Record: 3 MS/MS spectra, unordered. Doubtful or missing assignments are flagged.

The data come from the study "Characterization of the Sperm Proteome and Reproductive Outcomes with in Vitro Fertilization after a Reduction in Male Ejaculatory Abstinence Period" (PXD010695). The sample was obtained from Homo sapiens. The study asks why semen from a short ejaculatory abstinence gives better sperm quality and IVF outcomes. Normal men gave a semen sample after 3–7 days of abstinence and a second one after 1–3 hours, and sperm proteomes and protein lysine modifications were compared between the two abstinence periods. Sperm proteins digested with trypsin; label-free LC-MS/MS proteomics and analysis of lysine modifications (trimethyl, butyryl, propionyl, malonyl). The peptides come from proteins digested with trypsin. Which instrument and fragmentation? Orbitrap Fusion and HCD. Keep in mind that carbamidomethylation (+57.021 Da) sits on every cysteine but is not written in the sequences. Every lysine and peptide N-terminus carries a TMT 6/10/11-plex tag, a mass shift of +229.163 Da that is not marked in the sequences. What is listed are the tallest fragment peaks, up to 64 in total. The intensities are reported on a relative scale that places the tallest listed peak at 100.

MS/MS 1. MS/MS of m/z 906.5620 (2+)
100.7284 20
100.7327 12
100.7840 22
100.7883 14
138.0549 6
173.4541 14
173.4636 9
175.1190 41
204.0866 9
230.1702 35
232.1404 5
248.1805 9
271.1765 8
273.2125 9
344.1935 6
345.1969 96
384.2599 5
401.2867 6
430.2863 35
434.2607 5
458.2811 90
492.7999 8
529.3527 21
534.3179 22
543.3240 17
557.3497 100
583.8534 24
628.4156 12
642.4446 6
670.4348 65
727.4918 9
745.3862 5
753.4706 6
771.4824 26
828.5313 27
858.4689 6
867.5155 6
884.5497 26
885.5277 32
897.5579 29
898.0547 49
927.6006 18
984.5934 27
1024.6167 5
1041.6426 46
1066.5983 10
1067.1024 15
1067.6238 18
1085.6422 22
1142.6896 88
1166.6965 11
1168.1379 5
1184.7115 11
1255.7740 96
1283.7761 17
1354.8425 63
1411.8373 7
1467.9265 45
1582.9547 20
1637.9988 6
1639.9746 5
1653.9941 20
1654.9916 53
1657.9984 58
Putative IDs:
#1 DIVLTNVTVVQLLR: very strong
PTMs: only the fixed ones | Precursor mass error: +0.6 ppm | Cleavages seen: 12 of 13 | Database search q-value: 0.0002
Peak labels:
- y1, 175.1190
- tag ion, 230.1702
- y2-NH3, 271.1765
- b1, 345.1969
- y3-NH3, 384.2599
- y3, 401.2867
- a2, 430.2863
- b2, 458.2811
- b3, 557.3497
- y5, 628.4156
- b4, 670.4348
- b5-H2O, 753.4706
- b5, 771.4824
- y7, 828.5313
- b6-H2O, 867.5155
- b6, 885.5277
- prec-H2O++, 897.5579
- prec-NH3++, 898.0547
- y8, 927.6006
- b7, 984.5934
- y9-NH3, 1024.6167
- y9, 1041.6426
- b8-H2O, 1067.6238
- b8, 1085.6422
- y10, 1142.6896
- b9-H2O, 1166.6965
- b9, 1184.7115
- y11, 1255.7740
- b10, 1283.7761
- y12, 1354.8425
- b11, 1411.8373
- y13, 1467.9265
- b13, 1637.9988

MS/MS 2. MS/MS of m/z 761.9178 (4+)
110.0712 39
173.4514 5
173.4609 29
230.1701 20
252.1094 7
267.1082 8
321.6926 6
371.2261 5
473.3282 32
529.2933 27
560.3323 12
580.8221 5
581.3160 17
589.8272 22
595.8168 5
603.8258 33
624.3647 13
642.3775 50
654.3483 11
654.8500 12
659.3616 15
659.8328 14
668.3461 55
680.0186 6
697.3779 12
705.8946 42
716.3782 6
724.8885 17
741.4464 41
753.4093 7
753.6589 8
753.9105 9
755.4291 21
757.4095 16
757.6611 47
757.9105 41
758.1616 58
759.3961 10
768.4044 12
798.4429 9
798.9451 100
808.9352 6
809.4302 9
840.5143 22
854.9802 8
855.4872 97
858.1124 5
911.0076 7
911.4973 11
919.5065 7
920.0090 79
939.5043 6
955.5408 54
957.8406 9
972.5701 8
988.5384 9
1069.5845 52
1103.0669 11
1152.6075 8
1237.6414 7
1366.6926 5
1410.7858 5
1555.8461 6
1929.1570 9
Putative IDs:
#1 NGQLVVDNHEISVYQCKEPK: very strong
PTMs: only the fixed ones | Precursor mass error: +1.7 ppm | Cleavages seen: 14 of 19 | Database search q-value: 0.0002
Peak labels:
- imm(H), 110.0712
- tag ion, 230.1701
- int NH, 252.1094
- int HE, 267.1082
- y2, 473.3282
- b3, 529.2933
- y5++, 560.3323
- b9++, 603.8258
- y6++, 624.3647
- b4, 642.3775
- y12+++, 659.3616
- b10-NH3++, 659.8328
- b10++, 668.3461
- y13+++, 697.3779
- y7++, 705.8946
- b11-NH3++, 716.3782
- b11++, 724.8885
- b5, 741.4464
- y8++, 755.4291
- prec-H2O++++, 757.4095
- prec-NH3++++, 757.6611
- prec-NH3++++ isotope, 757.9105
- prec-NH3++++ 2nd isotope, 758.1616
- b12-H2O++, 759.3961
- b12++, 768.4044
- y9++, 798.9451
- b13-H2O++, 808.9352
- b13-NH3++, 809.4302
- b6, 840.5143
- y10++, 855.4872
- b18+++, 858.1124
- y11-H2O++, 911.0076
- y11-NH3++, 911.4973
- y11++, 920.0090
- b7, 955.5408
- y12++, 988.5384
- b8, 1069.5845
- y14++, 1103.0669
- y15++, 1152.6075
- y7, 1410.7858

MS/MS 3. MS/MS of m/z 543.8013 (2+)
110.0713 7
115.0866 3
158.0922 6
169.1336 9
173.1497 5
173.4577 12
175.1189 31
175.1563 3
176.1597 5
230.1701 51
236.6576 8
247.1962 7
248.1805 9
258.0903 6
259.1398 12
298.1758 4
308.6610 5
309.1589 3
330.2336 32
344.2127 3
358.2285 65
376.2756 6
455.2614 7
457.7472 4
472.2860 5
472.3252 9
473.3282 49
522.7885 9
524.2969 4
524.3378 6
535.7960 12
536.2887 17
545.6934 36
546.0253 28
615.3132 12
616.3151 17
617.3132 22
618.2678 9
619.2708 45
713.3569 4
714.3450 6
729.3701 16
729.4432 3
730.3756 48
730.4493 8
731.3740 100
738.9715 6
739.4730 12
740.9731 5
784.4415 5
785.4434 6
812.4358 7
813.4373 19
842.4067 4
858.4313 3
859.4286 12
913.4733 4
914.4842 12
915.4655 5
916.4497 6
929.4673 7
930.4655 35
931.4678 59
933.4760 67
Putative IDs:
#1 QPCPVTR: moderate
Peak labels:
- y1-NH3, 158.0922
- y1, 175.1189
- tag ion, 230.1701
- y2-NH3, 259.1398
- a1, 330.2336
- b1, 358.2285
- y4-NH3, 455.2614
- y4, 472.2860
- b3, 615.3132
- y6, 729.3701